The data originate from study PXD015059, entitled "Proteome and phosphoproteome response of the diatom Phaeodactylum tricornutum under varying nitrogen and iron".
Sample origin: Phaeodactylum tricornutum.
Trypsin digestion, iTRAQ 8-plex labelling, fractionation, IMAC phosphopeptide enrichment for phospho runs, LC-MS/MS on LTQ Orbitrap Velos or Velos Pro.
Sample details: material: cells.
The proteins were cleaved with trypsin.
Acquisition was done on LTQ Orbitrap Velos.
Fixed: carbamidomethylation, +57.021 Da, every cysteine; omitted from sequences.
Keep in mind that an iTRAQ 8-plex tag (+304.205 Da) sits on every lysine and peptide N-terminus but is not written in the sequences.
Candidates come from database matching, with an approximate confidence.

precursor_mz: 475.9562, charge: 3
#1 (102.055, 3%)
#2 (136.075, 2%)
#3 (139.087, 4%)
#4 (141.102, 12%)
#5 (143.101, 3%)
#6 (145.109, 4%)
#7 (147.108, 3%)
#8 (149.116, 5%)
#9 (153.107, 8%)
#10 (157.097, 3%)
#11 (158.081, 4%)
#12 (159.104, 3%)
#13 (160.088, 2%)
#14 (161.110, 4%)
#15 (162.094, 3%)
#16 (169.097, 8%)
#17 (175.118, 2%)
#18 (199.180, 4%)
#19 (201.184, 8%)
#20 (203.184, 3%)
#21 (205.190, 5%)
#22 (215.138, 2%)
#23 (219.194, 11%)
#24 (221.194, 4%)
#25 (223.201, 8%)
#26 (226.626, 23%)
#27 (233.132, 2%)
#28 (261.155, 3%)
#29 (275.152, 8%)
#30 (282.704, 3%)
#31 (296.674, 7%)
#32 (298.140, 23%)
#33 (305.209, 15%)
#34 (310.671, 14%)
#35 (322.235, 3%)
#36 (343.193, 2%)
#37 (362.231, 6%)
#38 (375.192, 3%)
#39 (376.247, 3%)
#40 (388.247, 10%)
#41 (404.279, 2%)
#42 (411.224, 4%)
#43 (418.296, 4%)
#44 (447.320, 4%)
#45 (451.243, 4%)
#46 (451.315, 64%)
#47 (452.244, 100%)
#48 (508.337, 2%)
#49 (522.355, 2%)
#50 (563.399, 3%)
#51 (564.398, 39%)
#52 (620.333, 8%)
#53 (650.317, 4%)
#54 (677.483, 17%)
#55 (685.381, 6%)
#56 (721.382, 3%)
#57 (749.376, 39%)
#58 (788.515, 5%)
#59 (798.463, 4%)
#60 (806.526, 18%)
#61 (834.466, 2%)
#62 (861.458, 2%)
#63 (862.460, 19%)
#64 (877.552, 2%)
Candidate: M[Oxidation]PAELIK
Estimated probability: 0.99
Theoretical neutral mass: 1424.8522 Da; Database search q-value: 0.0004; From protein: Mitochondrial glycoprotein (PTTT1_LOCUS15281, A0A8J9S440); Protein positions: 74-80; Organism: Phaeodactylum tricornutum; Observed mass: 1424.847 Da
Peak identities: 102.055: E immonium, 141.102: int PA-CO, 169.097: int PA, 282.704: y2^2, 298.140: int PAE, 305.209: whole tag, 411.224: int PAEL, 451.315: y1, 452.244: b1, 564.398: y2, 620.333: b3, 677.483: y3, 685.381: b4-CH4SO, 721.382: a4, 749.376: b4, 788.515: y4-H2O, 798.463: b5-CH4SO, 806.526: y4, 834.466: a5, 862.460: b5, 877.552: y5